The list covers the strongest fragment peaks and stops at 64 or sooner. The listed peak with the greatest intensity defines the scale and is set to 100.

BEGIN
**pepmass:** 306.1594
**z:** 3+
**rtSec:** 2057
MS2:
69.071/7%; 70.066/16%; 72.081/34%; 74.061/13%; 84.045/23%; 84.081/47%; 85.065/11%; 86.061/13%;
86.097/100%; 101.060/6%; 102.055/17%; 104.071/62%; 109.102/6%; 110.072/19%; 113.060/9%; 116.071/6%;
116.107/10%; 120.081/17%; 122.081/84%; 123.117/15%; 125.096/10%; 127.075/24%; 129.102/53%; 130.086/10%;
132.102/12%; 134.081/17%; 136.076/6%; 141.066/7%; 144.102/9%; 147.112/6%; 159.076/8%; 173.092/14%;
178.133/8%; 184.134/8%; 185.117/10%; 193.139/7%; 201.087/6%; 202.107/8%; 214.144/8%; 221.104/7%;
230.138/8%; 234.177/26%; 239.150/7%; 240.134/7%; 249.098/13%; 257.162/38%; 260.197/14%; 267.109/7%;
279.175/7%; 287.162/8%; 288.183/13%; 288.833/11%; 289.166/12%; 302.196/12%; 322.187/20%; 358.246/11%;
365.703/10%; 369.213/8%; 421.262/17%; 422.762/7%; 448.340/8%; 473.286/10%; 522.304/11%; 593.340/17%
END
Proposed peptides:
- GEHATVRF (0.90)
PTMs: none | Elemental formula: C40H61N13O12 | Monoisotopic mass: 915.4563 Da | Precursor mass error: +0.1 ppm | Explained intensity: 18% | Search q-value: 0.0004 | Source protein: Tubulin-specific chaperone E (TBCE, Q15813) | Precursor neutral mass: 915.456 Da | Order not shown by the fragments: G1-E2, T5-V6, R7-F8
Assigned peaks: 322.187: y2, 522.304: y4, 593.340: y5, 365.703: y6(2+), 159.076: a2, 72.081: imm(V), 74.061: imm(T), 84.045: imm(E-H2O), 102.055: imm(E), 110.072: imm(H), 120.081: imm(F)

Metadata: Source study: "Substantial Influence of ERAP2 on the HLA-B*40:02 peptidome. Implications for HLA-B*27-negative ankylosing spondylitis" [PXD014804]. The sample was sourced from Homo sapiens. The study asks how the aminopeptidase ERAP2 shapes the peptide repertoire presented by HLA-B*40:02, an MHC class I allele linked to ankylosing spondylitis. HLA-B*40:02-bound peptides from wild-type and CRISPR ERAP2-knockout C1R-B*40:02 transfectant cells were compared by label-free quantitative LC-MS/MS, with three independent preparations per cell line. Take into account that no protease digestion was applied to these peptides. Fragmentation: HCD; instrument: Q Exactive.